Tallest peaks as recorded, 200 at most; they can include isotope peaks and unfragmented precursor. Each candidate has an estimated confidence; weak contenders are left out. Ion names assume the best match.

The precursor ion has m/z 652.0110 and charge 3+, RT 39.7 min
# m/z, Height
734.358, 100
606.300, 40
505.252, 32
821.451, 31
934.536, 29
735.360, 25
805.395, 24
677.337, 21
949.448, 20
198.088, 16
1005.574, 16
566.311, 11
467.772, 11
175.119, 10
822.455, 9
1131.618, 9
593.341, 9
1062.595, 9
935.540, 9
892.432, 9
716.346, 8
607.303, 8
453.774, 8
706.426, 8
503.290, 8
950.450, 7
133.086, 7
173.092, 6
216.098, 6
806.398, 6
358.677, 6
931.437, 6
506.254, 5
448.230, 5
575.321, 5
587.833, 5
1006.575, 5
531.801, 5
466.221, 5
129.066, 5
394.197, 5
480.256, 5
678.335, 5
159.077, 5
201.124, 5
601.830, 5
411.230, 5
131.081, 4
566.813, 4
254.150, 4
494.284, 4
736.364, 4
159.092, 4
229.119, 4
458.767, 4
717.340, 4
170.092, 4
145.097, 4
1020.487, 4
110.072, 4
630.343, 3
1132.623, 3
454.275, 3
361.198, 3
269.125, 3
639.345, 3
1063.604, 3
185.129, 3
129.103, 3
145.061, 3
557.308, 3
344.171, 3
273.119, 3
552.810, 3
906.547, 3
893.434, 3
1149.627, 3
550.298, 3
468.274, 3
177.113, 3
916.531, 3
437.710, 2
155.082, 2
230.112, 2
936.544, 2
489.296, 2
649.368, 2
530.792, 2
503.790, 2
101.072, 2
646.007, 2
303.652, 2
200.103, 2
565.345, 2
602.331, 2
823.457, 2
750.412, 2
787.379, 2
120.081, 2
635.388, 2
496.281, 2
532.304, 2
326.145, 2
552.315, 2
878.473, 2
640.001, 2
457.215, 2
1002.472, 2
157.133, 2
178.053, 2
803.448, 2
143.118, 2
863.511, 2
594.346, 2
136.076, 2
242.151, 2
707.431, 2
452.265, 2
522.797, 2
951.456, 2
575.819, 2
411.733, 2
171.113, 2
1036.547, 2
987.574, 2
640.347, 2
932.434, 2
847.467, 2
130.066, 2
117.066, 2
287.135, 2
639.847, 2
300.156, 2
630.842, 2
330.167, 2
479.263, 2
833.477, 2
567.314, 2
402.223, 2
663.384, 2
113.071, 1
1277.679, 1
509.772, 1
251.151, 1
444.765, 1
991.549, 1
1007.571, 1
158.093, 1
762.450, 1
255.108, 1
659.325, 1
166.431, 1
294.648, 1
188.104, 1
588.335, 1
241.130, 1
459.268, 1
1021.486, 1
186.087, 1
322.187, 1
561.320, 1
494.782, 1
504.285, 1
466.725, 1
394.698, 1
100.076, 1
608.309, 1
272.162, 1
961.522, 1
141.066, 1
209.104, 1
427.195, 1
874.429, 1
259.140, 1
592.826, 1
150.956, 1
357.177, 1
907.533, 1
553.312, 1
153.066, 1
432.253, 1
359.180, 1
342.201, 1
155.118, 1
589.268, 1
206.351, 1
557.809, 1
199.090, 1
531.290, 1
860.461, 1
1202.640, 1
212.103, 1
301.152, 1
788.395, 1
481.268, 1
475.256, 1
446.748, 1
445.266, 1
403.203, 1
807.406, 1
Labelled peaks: 101.072 [int AG-CO], 110.072 [imm H], 117.066 [int GS-CO], 129.066 [int AG], 131.081 [int SA-CO], 141.066 [int SA-H2O], 143.118 [int VA-CO], 145.061 [int GS], 145.097 [a2], 155.082 [b2-H2O], 157.133 [int LA-CO], 158.093 [y1-NH3], 159.077 [int SA], 159.092 [imm W], 171.113 [int VA], 173.092 [b2], 175.119 [y1], 185.129 [int LA], 198.088 [int AGS-H2O], 199.090 [int AGS-H2O+i], 200.103 [int AGA], 201.124 [int TV], 209.104 [int AH], 212.103 [int GAT-H2O], 216.098 [int AGS], 229.119 [int LD], 230.112 [int GAT], 242.151 [int LAG], 251.151 [int HL], 254.150 [b3-H2O], 272.162 [b3], 273.119 [int GSAG], 287.135 [int AGSA], 294.648 [y5-H2O(2+)], 300.156 [int DLA], 301.152 [int AGAT], 303.652 [y5(2+)], 322.187 [int AHL], 330.167 [y6-H2O(2+)], 342.201 [int LLD], 344.171 [y2-NH3], 357.177 [int DLAG], 358.677 [y7-H2O(2+)], 359.180 [y7-H2O(2+)+i], 361.198 [y2], 394.197 [y8-H2O(2+)], 394.698 [y8-H2O(2+)+i], 402.223 [b8-H2O(2+)], 403.203 [y8(2+)], 411.230 [b8(2+)], 411.733 [b8(2+)+i], 437.710 [y9-H2O(2+)], 448.230 [y3], 452.265 [a5], 458.767 [b9-H2O(2+)], 459.268 [b9-H2O(2+)+i], 466.221 [y10-H2O(2+)], 466.725 [y10-H2O(2+)+i], 467.772 [b9(2+)], 468.274 [b9(2+)+i], 479.263 [int HLLD], 480.256 [b5], 494.284 [b10-H2O(2+)], 494.782 [b10-H2O(2+)+i], 503.290 [b10(2+)], 503.790 [b10(2+)+i], 505.252 [y4], 506.254 [y4+i], 522.797 [b11-H2O(2+)], 531.801 [b11(2+)], 532.304 [b11(2+)+i], 565.345 [a6], 566.311 [b12-H2O(2+)], 566.813 [b12-H2O(2+)+i], 567.314 [b12-H2O(2+)+2i], 575.321 [b12(2+)], 575.819 [b12(2+)+i], 589.268 [y5-NH3], 593.341 [b6], 594.346 [b6+i], 601.830 [b13-H2O(2+)], 602.331 [b13-H2O(2+)+i], 606.300 [y5], 607.303 [y5+i], 608.309 [y5+2i], 630.343 [b14-H2O(2+)], 630.842 [b14-H2O(2+)+i], 639.345 [b14(2+)], 639.847 [b14(2+)+i], 640.347 [b14(2+)+2i], 646.007 [precursor-H2O(3+)], 659.325 [y6-H2O], 677.337 [y6], 678.335 [y6+i], 706.426 [b7], 707.431 [b7+i], 716.346 [y7-H2O], 734.358 [y7], 735.360 [y7+i], 736.364 [y7+2i], 787.379 [y8-H2O], 803.448 [b8-H2O], 805.395 [y8], 806.398 [y8+i], 807.406 [y8+2i], 821.451 [b8], 822.455 [b8+i], 823.457 [b8+2i], 892.432 [y9], 893.434 [y9+i], 906.547 [a9], 916.531 [b9-H2O], 931.437 [y10-H2O], 932.434 [y10-H2O+i], 934.536 [b9], 935.540 [b9+i], 936.544 [b9+2i], 949.448 [y10], 950.450 [y10+i], 951.456 [y10+2i], 1002.472 [y11-H2O], 1005.574 [b10], 1006.575 [b10+i], 1007.571 [b10+2i], 1020.487 [y11], 1021.486 [y11+i], 1062.595 [b11], 1063.604 [b11+i], 1131.618 [b12-H2O], 1132.623 [b12-H2O+i], 1149.627 [b12], 1277.679 [b14]
Proposed sequence: ATVAHLLDLAGSAGATGSWR, 0.99
Mods: none
Error: +2.2 ppm
Neutral mass: 1953.011 Da

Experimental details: Organism: Homo sapiens. Sample details: strain: HUVEC; material: endothelial cell lysate immunoprecipitate; treatment: untreated; time: 0 min; method: nanoLC-MS/MS Q Exactive, label-free DDA. For these spectra the fragmentation method was HCD.